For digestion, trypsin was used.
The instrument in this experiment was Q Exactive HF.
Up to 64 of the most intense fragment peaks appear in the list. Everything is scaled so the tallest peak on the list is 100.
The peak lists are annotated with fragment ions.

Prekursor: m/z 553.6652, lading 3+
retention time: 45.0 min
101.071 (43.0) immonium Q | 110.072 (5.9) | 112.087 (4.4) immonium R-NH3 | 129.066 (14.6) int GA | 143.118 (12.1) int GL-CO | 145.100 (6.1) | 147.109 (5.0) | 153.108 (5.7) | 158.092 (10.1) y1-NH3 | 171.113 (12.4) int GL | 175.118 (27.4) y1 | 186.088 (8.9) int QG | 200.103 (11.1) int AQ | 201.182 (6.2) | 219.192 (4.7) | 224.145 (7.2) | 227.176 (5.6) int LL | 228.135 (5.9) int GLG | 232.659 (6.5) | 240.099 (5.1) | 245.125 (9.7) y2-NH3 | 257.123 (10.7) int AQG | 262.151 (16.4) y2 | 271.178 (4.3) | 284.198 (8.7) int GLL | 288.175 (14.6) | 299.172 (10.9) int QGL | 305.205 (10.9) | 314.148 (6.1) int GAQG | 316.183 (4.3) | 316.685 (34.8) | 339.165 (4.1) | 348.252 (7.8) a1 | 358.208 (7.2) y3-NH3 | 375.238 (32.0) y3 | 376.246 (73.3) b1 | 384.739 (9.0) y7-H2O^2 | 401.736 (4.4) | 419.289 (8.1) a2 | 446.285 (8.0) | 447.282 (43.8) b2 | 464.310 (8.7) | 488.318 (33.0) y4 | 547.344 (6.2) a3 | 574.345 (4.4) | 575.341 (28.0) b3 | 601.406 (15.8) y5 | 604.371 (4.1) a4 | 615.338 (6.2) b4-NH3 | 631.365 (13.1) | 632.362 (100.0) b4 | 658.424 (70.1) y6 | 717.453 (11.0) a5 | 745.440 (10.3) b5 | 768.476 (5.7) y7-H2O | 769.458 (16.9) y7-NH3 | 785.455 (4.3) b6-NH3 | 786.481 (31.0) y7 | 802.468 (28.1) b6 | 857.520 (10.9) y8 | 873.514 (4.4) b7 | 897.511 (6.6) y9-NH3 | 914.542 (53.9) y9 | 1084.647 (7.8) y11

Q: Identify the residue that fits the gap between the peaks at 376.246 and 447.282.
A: Here the gap is 71.036, a match for alanine (A) with its residue mass of 71.037.

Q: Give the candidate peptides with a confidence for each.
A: [iTRAQ8plex]-AAQGLGAQGLLLSR - 0.99